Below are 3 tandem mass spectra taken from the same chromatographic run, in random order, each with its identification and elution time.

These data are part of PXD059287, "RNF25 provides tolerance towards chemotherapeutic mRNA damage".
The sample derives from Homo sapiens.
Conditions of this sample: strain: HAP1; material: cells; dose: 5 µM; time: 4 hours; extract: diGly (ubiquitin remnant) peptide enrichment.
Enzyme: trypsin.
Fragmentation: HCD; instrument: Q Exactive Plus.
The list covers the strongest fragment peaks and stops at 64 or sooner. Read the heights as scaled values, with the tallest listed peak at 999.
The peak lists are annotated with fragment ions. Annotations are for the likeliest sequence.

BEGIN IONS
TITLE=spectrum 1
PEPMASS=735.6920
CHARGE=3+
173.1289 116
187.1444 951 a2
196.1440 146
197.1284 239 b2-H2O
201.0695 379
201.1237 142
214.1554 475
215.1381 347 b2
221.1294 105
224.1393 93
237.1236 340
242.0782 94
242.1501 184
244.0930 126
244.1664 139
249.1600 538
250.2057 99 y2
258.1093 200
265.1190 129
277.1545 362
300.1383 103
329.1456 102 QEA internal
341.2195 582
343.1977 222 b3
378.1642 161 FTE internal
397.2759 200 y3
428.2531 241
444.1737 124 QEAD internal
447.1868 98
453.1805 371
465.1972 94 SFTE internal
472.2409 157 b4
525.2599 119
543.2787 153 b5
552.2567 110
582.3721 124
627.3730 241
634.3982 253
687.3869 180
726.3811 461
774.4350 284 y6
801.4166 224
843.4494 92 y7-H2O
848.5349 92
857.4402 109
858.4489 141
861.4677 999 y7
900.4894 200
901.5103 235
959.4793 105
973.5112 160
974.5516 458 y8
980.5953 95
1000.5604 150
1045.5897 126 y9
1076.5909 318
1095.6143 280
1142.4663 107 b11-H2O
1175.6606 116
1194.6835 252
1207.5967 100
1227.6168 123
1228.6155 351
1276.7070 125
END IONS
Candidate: TIQEADQDGDSAISFTEFVK(+4) (99%)
RT: 67.3 min

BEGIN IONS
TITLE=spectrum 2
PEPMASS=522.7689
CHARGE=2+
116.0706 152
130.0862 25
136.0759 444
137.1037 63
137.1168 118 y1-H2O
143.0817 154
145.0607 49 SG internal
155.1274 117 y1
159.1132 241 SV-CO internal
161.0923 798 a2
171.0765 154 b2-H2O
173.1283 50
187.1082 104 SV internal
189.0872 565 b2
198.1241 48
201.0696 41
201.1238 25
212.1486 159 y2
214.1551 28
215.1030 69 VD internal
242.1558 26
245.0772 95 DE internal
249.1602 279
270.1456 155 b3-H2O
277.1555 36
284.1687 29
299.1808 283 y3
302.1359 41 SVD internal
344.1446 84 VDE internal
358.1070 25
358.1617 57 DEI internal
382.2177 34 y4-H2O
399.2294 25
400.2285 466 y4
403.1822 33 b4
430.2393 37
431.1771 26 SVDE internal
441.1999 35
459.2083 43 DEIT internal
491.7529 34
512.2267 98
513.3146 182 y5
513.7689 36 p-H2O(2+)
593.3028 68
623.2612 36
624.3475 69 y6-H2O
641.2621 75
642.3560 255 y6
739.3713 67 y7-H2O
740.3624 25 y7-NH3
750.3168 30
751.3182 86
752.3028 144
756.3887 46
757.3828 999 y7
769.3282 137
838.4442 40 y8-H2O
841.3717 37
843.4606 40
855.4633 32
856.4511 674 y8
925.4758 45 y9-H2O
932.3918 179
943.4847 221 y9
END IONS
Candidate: TSVDEITSGK(+8) (99%)
RT: 29.1 min

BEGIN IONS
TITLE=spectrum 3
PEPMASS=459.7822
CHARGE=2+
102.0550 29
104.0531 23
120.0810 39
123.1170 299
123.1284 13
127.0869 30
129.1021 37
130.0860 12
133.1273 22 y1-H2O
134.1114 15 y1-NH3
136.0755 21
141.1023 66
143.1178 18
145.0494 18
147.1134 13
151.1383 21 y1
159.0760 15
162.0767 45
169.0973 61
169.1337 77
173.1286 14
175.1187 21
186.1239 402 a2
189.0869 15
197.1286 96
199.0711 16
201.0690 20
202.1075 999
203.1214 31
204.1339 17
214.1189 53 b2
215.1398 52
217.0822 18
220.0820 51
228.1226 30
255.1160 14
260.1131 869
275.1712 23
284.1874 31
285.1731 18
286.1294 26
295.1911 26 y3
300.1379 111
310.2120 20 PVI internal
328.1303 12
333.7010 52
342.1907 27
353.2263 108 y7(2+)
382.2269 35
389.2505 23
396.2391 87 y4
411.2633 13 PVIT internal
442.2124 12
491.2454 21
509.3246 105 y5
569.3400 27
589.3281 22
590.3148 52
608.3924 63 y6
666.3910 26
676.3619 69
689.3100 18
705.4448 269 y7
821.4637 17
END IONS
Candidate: NVPVITGSK(+4) (99%)
RT: 32.6 min